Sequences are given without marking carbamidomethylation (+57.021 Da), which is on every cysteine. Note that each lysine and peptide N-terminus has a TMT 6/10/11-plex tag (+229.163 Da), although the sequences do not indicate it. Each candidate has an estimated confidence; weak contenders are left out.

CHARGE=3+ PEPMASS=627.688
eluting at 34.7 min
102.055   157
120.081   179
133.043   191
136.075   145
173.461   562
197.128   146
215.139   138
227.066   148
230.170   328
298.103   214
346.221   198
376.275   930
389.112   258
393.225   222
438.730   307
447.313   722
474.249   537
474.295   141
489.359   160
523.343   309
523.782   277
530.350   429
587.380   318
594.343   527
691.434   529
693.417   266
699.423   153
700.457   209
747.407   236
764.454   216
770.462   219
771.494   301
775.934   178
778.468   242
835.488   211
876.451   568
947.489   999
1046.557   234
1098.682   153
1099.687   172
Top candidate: MLLCEAVAAVM[+15.9949]AK
Confidence: confident, 99%
Modified residues: oxidation on M11; Calculated monoisotopic mass: 1880.0339 Da; Cleavages seen: 11 of 12; Protein match: Arginine--tRNA ligase, cytoplasmic (RARS1, P54136); Location: 635-647; Neutral mass: 1880.042 Da
Peak assignments: 947.489 [b6] | 376.275 [y1] | 447.313 [y2] | 876.451 [b5] | 594.343 [y3] | 530.350 [y3-CH4SO] | 230.170 [whole tag] | 587.380 [b3] | 771.494 [y6-CH4SO] | 693.417 [y4] | 747.407 [b4] | 1046.557 [b7] | 764.454 [y5] | 835.488 [y6] | 700.457 [y5-CH4SO] | 133.043 [Imm-C(cam)] | 102.055 [Imm-E] | 474.295 [b2]

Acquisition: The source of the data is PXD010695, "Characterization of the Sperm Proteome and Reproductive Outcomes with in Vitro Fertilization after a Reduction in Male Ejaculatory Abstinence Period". The analysed material came from Homo sapiens. Sample details: material: sperm from semen; clinical group: normal. enzyme=trypsin. Precursors were fragmented using HCD; instrument: Orbitrap Fusion.